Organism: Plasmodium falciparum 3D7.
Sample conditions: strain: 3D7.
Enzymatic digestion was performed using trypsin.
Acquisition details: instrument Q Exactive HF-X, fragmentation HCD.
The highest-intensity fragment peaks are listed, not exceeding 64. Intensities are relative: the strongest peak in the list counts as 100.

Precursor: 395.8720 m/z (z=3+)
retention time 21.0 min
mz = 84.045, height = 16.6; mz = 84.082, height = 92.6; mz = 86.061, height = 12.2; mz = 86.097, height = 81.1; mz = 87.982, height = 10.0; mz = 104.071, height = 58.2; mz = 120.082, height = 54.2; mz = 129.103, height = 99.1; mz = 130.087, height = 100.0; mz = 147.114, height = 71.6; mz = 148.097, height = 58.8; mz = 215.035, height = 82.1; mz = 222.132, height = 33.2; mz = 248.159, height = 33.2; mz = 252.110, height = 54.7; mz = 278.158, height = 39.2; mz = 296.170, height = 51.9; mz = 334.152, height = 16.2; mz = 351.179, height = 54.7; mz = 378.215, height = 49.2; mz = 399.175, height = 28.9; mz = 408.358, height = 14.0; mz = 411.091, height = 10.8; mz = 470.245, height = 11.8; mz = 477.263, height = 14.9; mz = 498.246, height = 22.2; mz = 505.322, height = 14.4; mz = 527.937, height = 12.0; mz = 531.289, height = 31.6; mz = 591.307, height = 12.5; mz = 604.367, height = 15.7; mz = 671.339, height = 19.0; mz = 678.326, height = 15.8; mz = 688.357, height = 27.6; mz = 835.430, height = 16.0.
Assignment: VNHFPNTQTK 99%
Monoisotopic mass: 1184.5938 Da; From protein: Uncharacterized protein (PF3D7_1036900, A0A143ZYL5); Position in protein: 182-191; Protein's organism: Plasmodium falciparum; Precursor neutral mass: 1184.594 Da; Order not shown by the fragments: V1-H3, T7-Q8
What each peak is:
y1: 147.114
y2: 248.159
y4: 477.263
y5: 591.307
y6: 688.357
y7: 835.430
b3: 351.179
b4: 498.246
y1-H2O: 129.103
y1-NH3: 130.087
y6-NH3: 671.339
b3-NH3: 334.152
internal NHF: 399.175
imm(Q-NH3): 84.045
imm(K-NH3): 84.082
imm(F): 120.082